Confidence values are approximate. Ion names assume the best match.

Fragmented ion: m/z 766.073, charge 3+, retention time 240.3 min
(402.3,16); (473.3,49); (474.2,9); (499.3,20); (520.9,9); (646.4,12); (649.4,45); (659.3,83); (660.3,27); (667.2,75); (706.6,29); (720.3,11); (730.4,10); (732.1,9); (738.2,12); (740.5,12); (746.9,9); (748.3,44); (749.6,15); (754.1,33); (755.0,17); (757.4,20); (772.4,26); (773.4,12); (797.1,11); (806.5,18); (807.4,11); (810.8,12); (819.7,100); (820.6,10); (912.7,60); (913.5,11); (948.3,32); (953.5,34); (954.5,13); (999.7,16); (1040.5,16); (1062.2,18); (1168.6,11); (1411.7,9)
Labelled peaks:
b12++	819.7
y5	659.3
b13++	912.7
y4	473.3
b9++	649.4
b6	953.5
b11-H2O++	754.1
b14++	948.3
b10++	706.6
y5 iso1	660.3
y6	772.4
b3	499.3
b5	806.5
y3	402.3
b7	1040.5
y8	999.7
b6 iso1	954.5
b4	646.4
y6 iso1	773.4
b5 iso1	807.4
b8	1168.6
b10	1411.7
y4 iso1	474.2
b7++	520.9
Interpretation: (+229.16)-LGVFC(+57.02)FSQENIIWANLR (prob. 99%)
Mods: a TMT 6/10/11-plex tag on the N-terminus and carbamidomethylation on C5 | Theoretical neutral mass: 2295.2037 Da | Protein match: Cartilage oligomeric matrix protein (Comp, P35444) | Protein's organism: Rattus norvegicus | Precursor neutral mass: 2295.197 Da

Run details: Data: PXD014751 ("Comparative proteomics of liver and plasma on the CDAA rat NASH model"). The sample is from Rattus norvegicus. Conditions of this sample: strain: Han Wistar (RjHan:WI); time: 12 weeks on diet; diet: CDAA and CSAA animals mixed in one TMT plex. Enzymatic digestion was performed using trypsin. Recorded with CID fragmentation (instrument: Orbitrap Fusion Lumos). The fragment scans are low resolution (about ±0.5 m/z).